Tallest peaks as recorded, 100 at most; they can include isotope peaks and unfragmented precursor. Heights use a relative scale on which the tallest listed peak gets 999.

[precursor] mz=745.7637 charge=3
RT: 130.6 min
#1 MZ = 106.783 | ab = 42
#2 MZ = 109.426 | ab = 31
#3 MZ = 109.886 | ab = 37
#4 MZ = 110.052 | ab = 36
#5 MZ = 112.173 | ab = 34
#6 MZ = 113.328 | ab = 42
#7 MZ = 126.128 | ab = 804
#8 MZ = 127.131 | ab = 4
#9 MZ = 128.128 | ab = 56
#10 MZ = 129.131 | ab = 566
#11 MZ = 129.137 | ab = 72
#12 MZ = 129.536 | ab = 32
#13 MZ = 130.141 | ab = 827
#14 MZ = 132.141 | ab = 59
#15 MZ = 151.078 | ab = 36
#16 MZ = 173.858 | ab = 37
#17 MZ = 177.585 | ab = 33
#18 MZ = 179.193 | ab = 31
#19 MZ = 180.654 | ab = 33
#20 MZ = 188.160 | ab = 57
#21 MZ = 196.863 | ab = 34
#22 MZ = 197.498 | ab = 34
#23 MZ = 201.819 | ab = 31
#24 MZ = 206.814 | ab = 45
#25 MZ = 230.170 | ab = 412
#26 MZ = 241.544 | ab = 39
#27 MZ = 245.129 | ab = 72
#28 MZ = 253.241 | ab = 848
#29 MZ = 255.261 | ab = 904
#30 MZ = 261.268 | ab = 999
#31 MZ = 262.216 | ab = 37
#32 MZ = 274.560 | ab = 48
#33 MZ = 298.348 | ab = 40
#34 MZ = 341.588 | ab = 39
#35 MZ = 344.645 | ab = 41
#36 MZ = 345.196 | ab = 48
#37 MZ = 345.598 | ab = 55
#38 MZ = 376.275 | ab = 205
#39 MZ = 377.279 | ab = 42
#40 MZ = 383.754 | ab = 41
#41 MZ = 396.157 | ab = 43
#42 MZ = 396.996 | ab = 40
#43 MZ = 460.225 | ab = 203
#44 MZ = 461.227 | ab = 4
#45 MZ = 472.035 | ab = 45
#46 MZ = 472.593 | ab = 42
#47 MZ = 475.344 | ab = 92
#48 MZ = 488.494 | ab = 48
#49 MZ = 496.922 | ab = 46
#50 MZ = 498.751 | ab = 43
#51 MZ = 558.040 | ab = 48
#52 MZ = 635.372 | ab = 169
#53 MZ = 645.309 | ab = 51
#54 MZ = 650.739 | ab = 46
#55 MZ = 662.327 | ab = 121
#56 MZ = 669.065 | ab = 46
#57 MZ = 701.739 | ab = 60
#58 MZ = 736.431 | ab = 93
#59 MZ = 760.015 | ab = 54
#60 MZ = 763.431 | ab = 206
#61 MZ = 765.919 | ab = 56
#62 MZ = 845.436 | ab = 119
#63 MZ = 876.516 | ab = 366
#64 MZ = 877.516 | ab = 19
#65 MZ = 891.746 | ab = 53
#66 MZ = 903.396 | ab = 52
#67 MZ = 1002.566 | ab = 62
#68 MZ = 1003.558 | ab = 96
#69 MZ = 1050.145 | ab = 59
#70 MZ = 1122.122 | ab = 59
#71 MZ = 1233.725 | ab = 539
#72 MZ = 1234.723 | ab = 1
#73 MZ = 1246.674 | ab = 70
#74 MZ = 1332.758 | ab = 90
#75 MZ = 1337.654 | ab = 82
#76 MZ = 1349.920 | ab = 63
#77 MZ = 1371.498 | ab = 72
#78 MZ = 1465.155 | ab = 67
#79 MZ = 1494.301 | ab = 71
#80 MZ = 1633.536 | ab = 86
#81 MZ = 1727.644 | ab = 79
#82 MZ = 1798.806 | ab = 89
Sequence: (+229.16)-DDQGK(+229.16)PFILQC(+57.02)VK(+229.16)
Confidence: secure
Other possibilities: none
Formula: C92[13C]12H170N21[15N]3O27S
Calculated mass: 2234.2702 Da
Precursor error: -0.4 ppm
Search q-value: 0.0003
From protein: Aspartate aminotransferase (MGAL_10B071831, A0A8B6G9A0)
Protein positions: 67-79
Species: Mytilus galloprovincialis
Neutral mass: 2234.269 Da
Order not fixed by the main ion series: Q3-G4, P6-F7
Assigned peaks:
  126.128 reporter ion
  127.131 reporter ion
  128.128 reporter ion
  129.131 reporter ion
  129.137 reporter ion
  130.141 reporter ion
  230.170 whole tag
  345.196 b(1)
  376.275 y(1)
  377.279 y(1) M+1
  460.225 b(2)
  461.227 b(2) M+1
  475.344 y(2)
  635.372 y(3)
  645.309 b(4)
  763.431 y(4)
  876.516 y(5)
  877.516 y(5) M+1
  1002.566 b(5)
  1233.725 y(8)
  1234.723 y(8) M+1
  1246.674 b(7)

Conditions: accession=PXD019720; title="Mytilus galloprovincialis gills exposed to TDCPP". The material is from Mytilus galloprovincialis. Mediterranean mussels were exposed for 7 and 28 days to seawater (control), an acetone solvent control, or 10 µg/L of the flame retardant TDCPP, and their gill proteomes were compared. Gill protein pools from the six treatments were labelled with TMT 6-plex, with one pool per treatment in each of three multiplexed experiments. Each experiment was split into eight high-pH reversed-phase fractions. Sample conditions: run type: fraction series; material: gills; mixed conditions: control, solvent control (acetone) and TDCPP 10 µg/L at 7 and 28 days; extract: high pH reversed-phase peptide fraction; fraction: fraction 6. The digesting enzyme was trypsin. The measurements were made on LTQ Orbitrap Elite.